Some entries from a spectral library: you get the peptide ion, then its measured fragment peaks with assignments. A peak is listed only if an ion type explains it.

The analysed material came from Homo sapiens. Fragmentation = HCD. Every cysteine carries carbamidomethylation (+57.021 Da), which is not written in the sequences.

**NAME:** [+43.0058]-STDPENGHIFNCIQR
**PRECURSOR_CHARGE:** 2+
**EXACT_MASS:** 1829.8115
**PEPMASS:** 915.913
	(131.04) 8 b1
	(158.09) 5 y1-NH3
	(175.12) 34 y1
	(195.09) 6 int GH
	(199.11) 10 int PE-CO
	(214.08) 8 b2-H2O
	(227.10) 19 int PE
	(303.18) 17 y2
	(309.13) 7 int NGH
	(329.11) 10 b3-H2O
	(341.14) 19 int PEN
	(398.17) 10 int PENG
	(416.26) 6 y3
	(535.23) 23 int PENGH
	(544.28) 11 y8^2
	(572.79) 5 y9^2
	(576.29) 19 y4
	(629.81) 13 y10^2
	(648.31) 9 int PENGHI
	(690.33) 36 y5
	(694.33) 6 y11^2
	(733.85) 7 y12-H2O^2
	(734.34) 19 y12-NH3^2
	(742.86) 70 y12^2
	(820.38) 5 y6-NH3
	(837.40) 100 y6
	(853.34) 6 a8
	(881.34) 7 b8
	(907.39) 15 precursor-NH3^2
	(950.48) 72 y7
	(1087.55) 28 y8
	(1144.56) 37 y9
	(1258.61) 26 y10
	(1387.65) 11 y11
	(1484.70) 24 y12
END
P(correct): 99%

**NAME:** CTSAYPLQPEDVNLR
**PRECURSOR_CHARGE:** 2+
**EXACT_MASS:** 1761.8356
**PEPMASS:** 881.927
	(101.07) 1 immonium Q
	(133.04) 10 a1
	(136.08) 6 immonium Y
	(175.12) 6 y1
	(234.09) 6 a2
	(242.11) 1 int TSA-H2O
	(242.15) 3 int LQ
	(244.07) 3 b2-H2O
	(260.12) 1 int TSA
	(262.09) 9 b2
	(331.11) 10 b3-H2O
	(339.20) 7 int PLQ
	(349.12) 5 b3
	(392.16) 3 a4
	(402.14) 20 b4-H2O
	(402.24) 3 y3
	(420.15) 14 b4
	(501.31) 7 y4
	(555.22) 9 a5
	(565.21) 5 b5-H2O
	(583.22) 7 b5
	(590.82) 7 y10^2
	(616.34) 3 y5
	(672.35) 4 y11^2
	(842.43) 43 y7
	(921.41) 3 b8
	(953.46) 3 y8-NH3
	(970.49) 8 y8
	(1083.57) 5 y9
	(1180.63) 100 y10
	(1343.69) 14 y11
	(1501.75) 5 y13
END
P(correct): 99%

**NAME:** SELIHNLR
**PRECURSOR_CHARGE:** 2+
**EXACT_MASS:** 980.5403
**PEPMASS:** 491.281
	(110.07) 12 immonium H
	(175.12) 11 y1
	(189.09) 28 a2
	(199.18) 7 int LI-CO
	(217.08) 73 b2
	(227.18) 1 int LI
	(251.15) 3 int IH
	(252.11) 4 int HN
	(270.16) 29 y4^2
	(288.20) 6 y2
	(302.17) 1 a3
	(312.16) 3 b3-H2O
	(326.70) 10 y5^2
	(330.17) 31 b3
	(365.19) 3 int IHN
	(383.24) 13 y6^2
	(385.22) 4 y3-NH3
	(402.25) 25 y3
	(438.76) 4 y7-H2O^2
	(447.76) 3 y7^2
	(478.28) 3 int LIHN
	(482.27) 1 precursor-H2O^2
	(522.28) 5 y4-NH3
	(539.31) 100 y4
	(580.31) 2 b5
	(635.37) 3 y5-NH3
	(652.39) 57 y5
	(748.45) 1 y6-NH3
	(765.48) 37 y6
	(894.52) 1 y7
END
P(correct): 99%

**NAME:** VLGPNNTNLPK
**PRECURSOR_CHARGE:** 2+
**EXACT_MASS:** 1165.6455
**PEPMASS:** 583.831
	(127.09) 28 int GP-CO
	(129.10) 45 y1-H2O
	(130.09) 14 y1-NH3
	(147.11) 31 y1
	(155.08) 11 int GP
	(185.16) 100 a2
	(212.10) 20 int PN
	(213.16) 38 b2
	(216.10) 6 int NT
	(226.16) 11 y2-H2O
	(244.17) 98 y2
	(270.18) 9 b3
	(357.25) 12 y3
	(383.17) 9 int GPNN
	(440.73) 12 y8-NH3^2
	(449.24) 62 y8^2
	(469.24) 15 y9-NH3^2
	(471.29) 14 y4
	(477.75) 22 y9^2
	(541.24) 8 int PNNTN
	(572.34) 18 y5
	(654.32) 9 int PNNTNL
	(686.38) 27 y6
	(782.41) 13 y7-H2O
	(783.40) 8 y7-NH3
	(800.43) 39 y7
	(897.48) 18 y8
	(936.49) 11 y9-H2O
	(937.47) 15 y9-NH3
	(954.50) 78 y9
	(1067.57) 7 y10
END
P(correct): 99%